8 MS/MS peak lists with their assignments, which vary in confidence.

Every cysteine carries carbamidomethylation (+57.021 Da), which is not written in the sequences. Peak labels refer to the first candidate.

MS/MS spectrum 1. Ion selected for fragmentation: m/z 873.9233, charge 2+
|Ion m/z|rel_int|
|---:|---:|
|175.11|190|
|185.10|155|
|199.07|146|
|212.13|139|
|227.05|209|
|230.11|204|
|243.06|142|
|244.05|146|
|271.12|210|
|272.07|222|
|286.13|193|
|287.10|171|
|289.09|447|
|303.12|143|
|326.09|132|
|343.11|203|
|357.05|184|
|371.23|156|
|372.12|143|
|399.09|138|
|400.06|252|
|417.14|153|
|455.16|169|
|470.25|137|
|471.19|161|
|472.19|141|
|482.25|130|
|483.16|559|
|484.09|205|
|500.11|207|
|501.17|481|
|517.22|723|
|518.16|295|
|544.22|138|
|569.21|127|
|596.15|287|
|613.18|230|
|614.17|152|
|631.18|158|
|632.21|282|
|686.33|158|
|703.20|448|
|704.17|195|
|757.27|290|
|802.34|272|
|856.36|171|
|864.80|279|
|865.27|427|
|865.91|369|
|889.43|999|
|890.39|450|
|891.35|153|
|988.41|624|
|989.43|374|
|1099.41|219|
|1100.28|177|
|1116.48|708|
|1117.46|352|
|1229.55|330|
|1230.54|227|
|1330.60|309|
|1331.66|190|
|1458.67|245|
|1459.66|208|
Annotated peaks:
* 175.11 = y1 +R
* 303.12 = y2 +Q
* 517.22 = y4 +AE[Methyl]
* 632.21 = y5 +D
* 703.20 = y6 +A
* 802.34 = y7 +V
* 889.43 = y8 +S
* 988.41 = y9 +V
* 1116.48 = y10 +Q
* 1229.55 = y11 +L
* 1330.60 = y12 +T
* 1458.67 = y13 +Q
* 289.09 = b2 +QC
* 417.14 = b3 +Q
* 518.16 = b4 +T
* 631.18 = b5 +L
* 1230.54 = b11
* 286.13 = y2-17
* 686.33 = y6-17
* 271.12 = b2-18
* 272.07 = b2-17
* 399.09 = b3-18
* 400.06 = b3-17
* 500.11 = b4-18
* 501.17 = b4-17
* 613.18 = b5-18
* 865.27 = prec-18^2+
* 865.91 = prec-17^2+
* 704.17 = y6 M+1
* 890.39 = y8 M+1
* 989.43 = y9 M+1
* 1117.46 = y10 M+1
* 1331.66 = y12 M+1
* 1459.66 = y13 M+1
Suggested sequence: QCQTLQVSVADAE[Methyl]QR - probable

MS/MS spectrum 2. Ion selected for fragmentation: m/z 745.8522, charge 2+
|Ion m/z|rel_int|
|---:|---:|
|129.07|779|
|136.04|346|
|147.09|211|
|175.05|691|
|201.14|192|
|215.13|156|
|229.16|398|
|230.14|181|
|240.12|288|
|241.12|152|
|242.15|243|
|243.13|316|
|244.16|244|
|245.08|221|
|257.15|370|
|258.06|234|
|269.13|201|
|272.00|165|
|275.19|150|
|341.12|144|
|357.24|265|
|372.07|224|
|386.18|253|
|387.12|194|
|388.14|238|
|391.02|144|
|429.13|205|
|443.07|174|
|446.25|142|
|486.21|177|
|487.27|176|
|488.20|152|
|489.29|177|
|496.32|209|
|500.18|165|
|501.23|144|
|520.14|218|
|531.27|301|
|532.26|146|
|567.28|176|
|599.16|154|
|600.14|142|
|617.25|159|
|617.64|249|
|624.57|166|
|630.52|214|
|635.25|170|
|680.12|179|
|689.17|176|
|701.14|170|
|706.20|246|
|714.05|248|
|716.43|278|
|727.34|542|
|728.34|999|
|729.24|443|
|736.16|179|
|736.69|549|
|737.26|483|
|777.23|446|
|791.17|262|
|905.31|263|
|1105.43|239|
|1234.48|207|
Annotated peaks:
* 175.05 = y1 +R
* 391.02 = y3 +SE
* 520.14 = y4 +E
* 635.25 = y5 +D
* 706.20 = y6 +A
* 777.23 = y7 +A
* 905.31 = y8 +K
* 1105.43 = y10 +AE
* 1234.48 = y11 +E
* 257.15 = b2 +LE[Methyl]
* 386.18 = b3 +E
* 229.16 = a2
* 429.13 = a4
* 689.17 = y6-17 or y12^2+
* 736.69 = prec-18^2+
Suggested sequence: LE[Methyl]EAEKAADESER - probable

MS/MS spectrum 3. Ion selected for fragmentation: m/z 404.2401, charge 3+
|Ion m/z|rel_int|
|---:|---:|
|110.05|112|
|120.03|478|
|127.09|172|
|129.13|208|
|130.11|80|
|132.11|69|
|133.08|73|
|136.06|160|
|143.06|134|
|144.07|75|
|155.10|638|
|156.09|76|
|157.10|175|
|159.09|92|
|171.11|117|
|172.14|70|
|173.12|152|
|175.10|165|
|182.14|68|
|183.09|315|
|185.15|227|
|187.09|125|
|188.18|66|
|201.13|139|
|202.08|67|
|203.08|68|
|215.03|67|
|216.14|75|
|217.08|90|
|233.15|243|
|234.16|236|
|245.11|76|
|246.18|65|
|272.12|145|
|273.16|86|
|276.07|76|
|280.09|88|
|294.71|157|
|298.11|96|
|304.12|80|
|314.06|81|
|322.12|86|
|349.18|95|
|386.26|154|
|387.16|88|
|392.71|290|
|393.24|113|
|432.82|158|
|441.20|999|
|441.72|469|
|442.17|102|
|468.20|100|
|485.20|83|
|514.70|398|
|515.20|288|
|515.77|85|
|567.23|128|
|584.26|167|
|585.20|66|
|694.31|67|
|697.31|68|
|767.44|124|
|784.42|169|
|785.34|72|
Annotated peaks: none
Suggested sequence: no peptide assigned

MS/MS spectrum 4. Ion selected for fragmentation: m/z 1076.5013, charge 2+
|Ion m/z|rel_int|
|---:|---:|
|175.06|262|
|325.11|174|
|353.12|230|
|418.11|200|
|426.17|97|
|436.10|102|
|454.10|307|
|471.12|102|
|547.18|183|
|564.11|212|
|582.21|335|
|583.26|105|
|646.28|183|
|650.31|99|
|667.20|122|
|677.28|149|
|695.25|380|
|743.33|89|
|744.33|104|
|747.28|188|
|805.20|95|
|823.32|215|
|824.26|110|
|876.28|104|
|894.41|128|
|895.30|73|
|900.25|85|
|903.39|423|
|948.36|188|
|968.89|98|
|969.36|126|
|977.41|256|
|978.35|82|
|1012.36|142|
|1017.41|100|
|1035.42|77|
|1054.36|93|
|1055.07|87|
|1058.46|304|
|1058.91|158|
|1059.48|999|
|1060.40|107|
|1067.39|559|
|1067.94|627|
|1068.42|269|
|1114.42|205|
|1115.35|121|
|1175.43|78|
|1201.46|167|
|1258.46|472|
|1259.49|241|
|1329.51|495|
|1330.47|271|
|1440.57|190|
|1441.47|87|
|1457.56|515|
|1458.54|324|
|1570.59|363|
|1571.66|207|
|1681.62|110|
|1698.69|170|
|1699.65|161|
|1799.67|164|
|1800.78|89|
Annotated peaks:
* 175.06 = y1 +R
* 418.11 = y3 +QD
* 547.18 = y4 +E
* 646.28 = y5 +V
* 747.28 = y6 +T
* 876.28 = y7 +E
* 977.41 = y8 +T
* 1114.42 = y9 +H
* 1201.46 = y10 +S
* 1258.46 = y11 +G
* 1329.51 = y12 +A
* 1457.56 = y13 +Q
* 1570.59 = y14 +I
* 1698.69 = y15 +Q
* 1799.67 = y16 +T
* 900.25 = y16^2+
* 969.36 = y17^2+ +H
* 353.12 = b4
* 454.10 = b5 +T
* 582.21 = b6 +Q
* 695.25 = b7 +I
* 823.32 = b8 +Q
* 894.41 = b9 +A
* 1175.43 = b12 +GSH
* 1440.57 = y13-17
* 1681.62 = y15-17
* 436.10 = b5-18
* 564.11 = b6-18
* 677.28 = b7-18
* 805.20 = b8-18
* 325.11 = a4
* 426.17 = a5
* 667.20 = a7
* 1067.39 = prec-18^2+
* 583.26 = b6 M+1
* 824.26 = b8 M+1
* 895.30 = b9 M+1
* 978.35 = y8 M+1
* 1115.35 = y9 M+1
* 1330.47 = y12 M+1
* 1441.47 = y13-17 M+1
* 1458.54 = y13 M+1
* 1571.66 = y14 M+1
* 1699.65 = y15 M+1
* 1800.78 = y16 M+1
Suggested sequence: TGGHTQIQAGSHTETVEQDR - secure

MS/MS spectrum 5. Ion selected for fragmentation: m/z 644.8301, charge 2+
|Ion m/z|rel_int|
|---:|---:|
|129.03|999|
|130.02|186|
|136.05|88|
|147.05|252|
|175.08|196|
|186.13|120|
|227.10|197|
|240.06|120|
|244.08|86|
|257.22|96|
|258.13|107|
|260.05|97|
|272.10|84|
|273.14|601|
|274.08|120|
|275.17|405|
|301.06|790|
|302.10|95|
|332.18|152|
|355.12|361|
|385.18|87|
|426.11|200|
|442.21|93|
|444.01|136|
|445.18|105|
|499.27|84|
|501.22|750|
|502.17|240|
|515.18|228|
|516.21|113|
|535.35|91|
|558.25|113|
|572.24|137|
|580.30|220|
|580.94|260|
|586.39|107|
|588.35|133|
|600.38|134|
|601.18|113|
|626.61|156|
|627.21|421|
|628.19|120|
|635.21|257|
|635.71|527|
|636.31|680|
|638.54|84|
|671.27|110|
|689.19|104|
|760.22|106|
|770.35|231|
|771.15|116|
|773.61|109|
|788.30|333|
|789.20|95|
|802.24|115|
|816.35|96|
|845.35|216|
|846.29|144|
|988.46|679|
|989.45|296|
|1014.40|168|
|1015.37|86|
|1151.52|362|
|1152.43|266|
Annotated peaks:
* 147.05 = y1 +K
* 275.17 = y2 +K
* 501.22 = y4 +PE
* 600.38 = y5 +V
* 845.35 = y8 +GST
* 988.46 = y9 +E[Methyl]
* 1151.52 = y10 +Y
* 301.06 = b2 +HY
* 444.01 = b3 +E[Methyl]
* 689.19 = b6 +GST
* 1014.40 = b9 +VPE
* 129.03 = y1-18
* 257.22 = y2-18
* 258.13 = y2-17
* 426.11 = b3-18
* 671.27 = b6-18
* 273.14 = a2
* 770.35 = y7-18 or b7-18
* 788.30 = y7 or b7
* 636.31 = prec-18^2+
* 136.05 = Y immonium
* 502.17 = y4 M+1
* 846.29 = y8 M+1
* 989.45 = y9 M+1
* 1015.37 = b9 M+1
* 1152.43 = y10 M+1
Suggested sequence: HYE[Methyl]GSTVPEKK - probable

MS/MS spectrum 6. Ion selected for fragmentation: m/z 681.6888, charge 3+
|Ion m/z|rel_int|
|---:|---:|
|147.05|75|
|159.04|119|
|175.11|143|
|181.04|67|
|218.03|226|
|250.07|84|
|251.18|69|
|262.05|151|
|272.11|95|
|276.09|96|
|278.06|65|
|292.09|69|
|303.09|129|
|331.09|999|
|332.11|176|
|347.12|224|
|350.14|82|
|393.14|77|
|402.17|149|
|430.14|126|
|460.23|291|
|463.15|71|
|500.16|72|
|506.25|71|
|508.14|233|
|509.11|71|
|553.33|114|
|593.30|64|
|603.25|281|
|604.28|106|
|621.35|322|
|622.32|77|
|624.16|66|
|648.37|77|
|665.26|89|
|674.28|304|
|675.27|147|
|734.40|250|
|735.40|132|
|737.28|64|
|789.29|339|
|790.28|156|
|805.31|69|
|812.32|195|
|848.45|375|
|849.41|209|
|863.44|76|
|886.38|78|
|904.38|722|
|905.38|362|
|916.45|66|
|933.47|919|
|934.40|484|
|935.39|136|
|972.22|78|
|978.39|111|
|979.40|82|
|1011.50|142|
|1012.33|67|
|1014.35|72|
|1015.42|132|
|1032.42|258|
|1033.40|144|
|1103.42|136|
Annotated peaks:
* 175.11 = y1 +R
* 276.09 = y2 +T
* 347.12 = y3 +A
* 460.23 = y4 +L
* 603.25 = y5 +E[Methyl]
* 674.28 = y6 +A
* 789.29 = y7 +D
* 904.38 = y8 +D
* 1032.42 = y9 +Q
* 978.39 = y17^2+
* 159.04 = b2 +SA
* 272.11 = b3 +I
* 621.35 = b6 +VHL
* 734.40 = b7 +I
* 848.45 = b8 +N
* 1011.50 = b9 +Y
* 506.25 = b9^2+
* 1014.35 = y9-18
* 1015.42 = y9-17
* 593.30 = a6
* 604.28 = y5 M+1
* 622.32 = b6 M+1
* 675.27 = y6 M+1
* 735.40 = b7 M+1
* 790.28 = y7 M+1
* 849.41 = b8 M+1
* 905.38 = y8 M+1
* 1012.33 = b9 M+1
* 1033.40 = y9 M+1
Suggested sequence: SAIVHLINYQDDAE[Methyl]LATR - probable

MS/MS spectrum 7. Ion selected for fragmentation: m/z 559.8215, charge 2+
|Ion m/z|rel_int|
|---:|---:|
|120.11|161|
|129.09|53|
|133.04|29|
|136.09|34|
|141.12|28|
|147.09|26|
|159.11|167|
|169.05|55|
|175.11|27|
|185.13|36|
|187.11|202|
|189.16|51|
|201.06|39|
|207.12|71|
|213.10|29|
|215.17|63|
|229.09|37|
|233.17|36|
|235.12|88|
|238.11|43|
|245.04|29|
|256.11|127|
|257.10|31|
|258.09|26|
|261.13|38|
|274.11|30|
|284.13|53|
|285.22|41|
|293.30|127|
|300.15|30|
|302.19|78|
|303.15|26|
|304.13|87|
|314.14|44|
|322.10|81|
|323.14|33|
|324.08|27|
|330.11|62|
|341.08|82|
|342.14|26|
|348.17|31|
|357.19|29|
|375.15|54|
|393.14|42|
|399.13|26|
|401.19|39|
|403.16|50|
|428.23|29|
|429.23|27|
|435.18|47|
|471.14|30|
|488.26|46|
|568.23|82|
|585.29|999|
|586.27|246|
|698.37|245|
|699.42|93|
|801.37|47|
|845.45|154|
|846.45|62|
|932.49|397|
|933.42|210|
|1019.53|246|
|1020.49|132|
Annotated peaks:
* 189.16 = y1 +R[Methyl]
* 302.19 = y2 +I
* 488.26 = y3 +W
* 585.29 = y4 +P
* 293.30 = y4^2+
* 698.37 = y5 +L
* 845.45 = y6 +F
* 932.49 = y7 +S
* 1019.53 = y8 +S
* 187.11 = b2 +VS
* 274.11 = b3 +S
* 284.13 = y2-18
* 471.14 = y3-17
* 568.23 = y4-17
* 169.05 = b2-18
* 256.11 = b3-18
* 403.16 = b4-18
* 393.14 = a4
* 120.11 = F immonium
* 586.27 = y4 M+1
* 699.42 = y5 M+1
* 846.45 = y6 M+1
* 933.42 = y7 M+1
* 1020.49 = y8 M+1
Suggested sequence: VSSFLPWIR[Methyl] - probable

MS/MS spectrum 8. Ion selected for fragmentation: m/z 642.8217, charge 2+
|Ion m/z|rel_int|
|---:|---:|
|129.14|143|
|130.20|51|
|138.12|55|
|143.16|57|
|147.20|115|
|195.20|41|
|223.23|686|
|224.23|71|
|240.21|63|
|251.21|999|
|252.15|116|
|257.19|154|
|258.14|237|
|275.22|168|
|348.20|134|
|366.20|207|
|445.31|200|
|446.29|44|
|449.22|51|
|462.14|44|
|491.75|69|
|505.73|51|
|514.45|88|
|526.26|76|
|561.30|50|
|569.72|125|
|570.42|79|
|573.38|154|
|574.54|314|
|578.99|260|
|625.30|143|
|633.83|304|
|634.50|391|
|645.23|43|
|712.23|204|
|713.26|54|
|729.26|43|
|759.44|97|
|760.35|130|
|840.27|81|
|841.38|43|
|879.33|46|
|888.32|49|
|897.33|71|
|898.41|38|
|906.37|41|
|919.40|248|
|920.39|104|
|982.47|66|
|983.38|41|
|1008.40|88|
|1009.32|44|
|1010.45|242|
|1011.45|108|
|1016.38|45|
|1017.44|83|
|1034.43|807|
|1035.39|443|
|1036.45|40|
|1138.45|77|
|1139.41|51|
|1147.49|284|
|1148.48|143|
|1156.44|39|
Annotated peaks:
* 147.20 = y1 +K
* 275.22 = y2 +Q
* 445.31 = y4 +GI
* 573.38 = y5 +K
* 759.44 = y7 +GE
* 919.40 = y8 +C
* 1034.43 = y9 +N[Deamidated]
* 1147.49 = y10 +L
* 574.54 = y10^2+
* 251.21 = b2 +HL
* 366.20 = b3 +N[Deamidated]
* 526.26 = b4 +C
* 712.23 = b6 +GE
* 840.27 = b7 +K
* 897.33 = b8 +G
* 449.22 = b8^2+
* 1010.45 = b9 +I
* 505.73 = b9^2+
* 1138.45 = b10 +Q
* 569.72 = b10^2+
* 129.14 = y1-18
* 257.19 = y2-18
* 258.14 = y2-17
* 1017.44 = y9-17
* 348.20 = b3-18
* 879.33 = b8-18
* 223.23 = a2
* 982.47 = a9
* 633.83 = prec-18^2+
* 446.29 = y4 M+1
* 713.26 = b6 M+1
* 841.38 = b7 M+1
* 898.41 = b8 M+1
* 920.39 = y8 M+1
* 1011.45 = b9 M+1
* 1035.39 = y9 M+1
* 1139.41 = b10 M+1
* 1148.48 = y10 M+1
Suggested sequence: HLN[Deamidated]CGEKGIQK - secure

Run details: The sample originates from Homo sapiens. Pilot clinical proteomics study testing whether proteins measured in residual ThinPrep cervical cytology samples (notably MCM3 and EVPL) can discriminate women with no lesion (NILM), ASC-US and low-grade lesion or worse (≥LSIL). These runs are the label-free DDA shotgun analyses of individual patient ThinPrep samples, measured in monthly batches on two Orbitrap instruments; targeted PRM was used for quantification. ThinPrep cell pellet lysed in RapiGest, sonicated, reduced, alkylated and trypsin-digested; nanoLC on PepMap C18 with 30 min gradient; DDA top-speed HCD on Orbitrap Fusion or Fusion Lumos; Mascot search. The enzyme used for digestion was trypsin. The fragment scans are low resolution (about ±0.5 m/z).